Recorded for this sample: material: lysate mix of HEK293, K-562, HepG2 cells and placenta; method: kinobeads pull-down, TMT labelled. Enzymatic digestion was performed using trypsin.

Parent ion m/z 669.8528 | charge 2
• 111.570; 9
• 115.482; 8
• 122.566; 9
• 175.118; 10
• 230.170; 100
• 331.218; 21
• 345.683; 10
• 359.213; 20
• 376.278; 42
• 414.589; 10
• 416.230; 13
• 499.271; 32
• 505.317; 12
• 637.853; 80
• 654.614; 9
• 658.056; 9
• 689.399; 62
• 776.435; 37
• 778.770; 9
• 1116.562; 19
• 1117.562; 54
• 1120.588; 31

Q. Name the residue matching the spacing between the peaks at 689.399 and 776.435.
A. Observed difference: 87.036. Matching residue: serine (S). Residue mass: 87.032.

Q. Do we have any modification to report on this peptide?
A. Yes. Modification list: a TMT 6/10/11-plex tag on the N-terminus, oxidation on M3 and a TMT 6/10/11-plex tag on K8.

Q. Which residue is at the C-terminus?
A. That is lysine (K).

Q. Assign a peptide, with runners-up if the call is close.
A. [+229.1629]-EGM[+15.9949]SPSEK[+229.1629] (prob. 99%)

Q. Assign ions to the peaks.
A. y1 = 376.278; y2 = 505.317; y4 = 689.399; y5 = 776.435; b1 = 359.213; b2 = 416.230; b3-CH4SO = 499.271; a1 = 331.218; precursor-CH4SO 2+ = 637.853; intact tag = 230.170

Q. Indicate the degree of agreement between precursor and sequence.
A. The deviation from the calculated m/z of 669.8524 is +0.6 ppm.

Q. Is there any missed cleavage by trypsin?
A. Count: 0.

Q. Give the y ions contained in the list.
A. y1, y2, y4 and y5.